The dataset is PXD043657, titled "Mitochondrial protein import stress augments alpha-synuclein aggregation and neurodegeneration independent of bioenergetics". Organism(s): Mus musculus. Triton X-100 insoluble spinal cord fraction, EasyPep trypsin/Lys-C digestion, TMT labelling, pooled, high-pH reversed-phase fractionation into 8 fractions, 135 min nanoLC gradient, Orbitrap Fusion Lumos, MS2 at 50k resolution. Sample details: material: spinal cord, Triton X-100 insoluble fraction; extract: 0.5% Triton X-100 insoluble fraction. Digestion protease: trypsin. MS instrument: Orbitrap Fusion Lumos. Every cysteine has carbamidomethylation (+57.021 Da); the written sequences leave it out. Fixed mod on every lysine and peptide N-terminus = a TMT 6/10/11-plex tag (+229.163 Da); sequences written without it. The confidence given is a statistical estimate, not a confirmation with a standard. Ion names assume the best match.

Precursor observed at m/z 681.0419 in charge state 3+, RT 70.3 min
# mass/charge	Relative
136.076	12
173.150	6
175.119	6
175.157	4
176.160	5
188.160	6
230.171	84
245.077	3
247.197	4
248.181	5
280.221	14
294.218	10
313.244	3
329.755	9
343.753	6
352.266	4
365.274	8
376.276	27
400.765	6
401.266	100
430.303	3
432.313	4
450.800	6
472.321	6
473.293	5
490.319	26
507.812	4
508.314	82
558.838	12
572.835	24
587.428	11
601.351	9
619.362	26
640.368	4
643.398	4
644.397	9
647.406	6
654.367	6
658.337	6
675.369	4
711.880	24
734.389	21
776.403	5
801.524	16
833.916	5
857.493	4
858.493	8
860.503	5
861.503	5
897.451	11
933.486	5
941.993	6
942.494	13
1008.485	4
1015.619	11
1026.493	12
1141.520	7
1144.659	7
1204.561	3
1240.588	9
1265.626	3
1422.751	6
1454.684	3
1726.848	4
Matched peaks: y(1) (376.276), y(2) (490.319), y(3) (619.362), y(4) (734.389), y(5) (897.451), y(6) (1026.493), y(7) (1141.520), y(8) (1240.588), y(10) (1454.684), b(1) (587.428), b(1)++ (294.218), b(2)++ (343.753), b(3) (801.524), b(3)++ (401.266), b(4)++ (450.800), b(5) (1015.619), b(5)++ (508.314), b(6) (1144.659), b(6)++ (572.835), b(7)++ (654.367), b(8) (1422.751), b(8)++ (711.880), b(9)++ (776.403), y(2)-NH3 (473.293), y(3)-H2O (601.351), y(6)-H2O (1008.485), p-NH3+++ (675.369), internal DE (245.077), immonium Y (136.076), intact tag (230.171)
First choice: KVDVDEYDENK
Conf.: confident
Mods: only the fixed ones
Elemental formula: C81[13C]12H148N17[15N]3O30
Precursor mass error: +2.7 ppm
From protein: Actin-related protein 2/3 complex subunit 5 (Arpc5, Q9CPW4)